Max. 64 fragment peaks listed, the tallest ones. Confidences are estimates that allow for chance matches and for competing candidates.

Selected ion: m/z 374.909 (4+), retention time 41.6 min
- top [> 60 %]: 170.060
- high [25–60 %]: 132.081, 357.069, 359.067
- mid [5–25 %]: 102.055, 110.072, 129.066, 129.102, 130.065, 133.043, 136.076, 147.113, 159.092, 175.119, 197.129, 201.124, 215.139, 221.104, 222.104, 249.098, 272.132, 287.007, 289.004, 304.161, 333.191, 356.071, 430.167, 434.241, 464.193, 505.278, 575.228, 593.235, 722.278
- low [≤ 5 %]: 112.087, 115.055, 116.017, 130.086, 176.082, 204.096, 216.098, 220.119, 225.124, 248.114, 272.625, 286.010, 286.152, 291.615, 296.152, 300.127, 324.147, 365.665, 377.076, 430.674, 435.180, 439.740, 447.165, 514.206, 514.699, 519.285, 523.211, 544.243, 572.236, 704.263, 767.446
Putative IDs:
* WQHWHEEC[Carbamidomethyl]ER | 0.99
PTMs: carbamidomethylation on C8 | Chemical formula: C65H85N21O19S | Theoretical neutral mass: 1495.6051 Da | Backbone bonds with an ion: 7 of 9 | Source protein: Nuclear pore complex protein Nup85 (NUP85, Q9BW27) | Species: Homo sapiens | Observed mass: 1495.607 Da
Matched peaks:
175.119 y1
304.161 y2
464.193 y3
593.235 y4
722.278 y5
430.167 y6^2
523.211 y7^2
286.152 y2-18
447.165 y3-17
575.228 y4-18
704.263 y5-18
514.206 y7-18^2
514.699 y7-17^2
435.180 b3-17
102.055 imm. E
110.072 imm. H
112.087 imm. R-17
133.043 imm. C(cam)
159.092 imm. W

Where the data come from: The sample originates from Homo sapiens. Sample conditions: material: cell line. Digested with trypsin. Frag. method: HCD.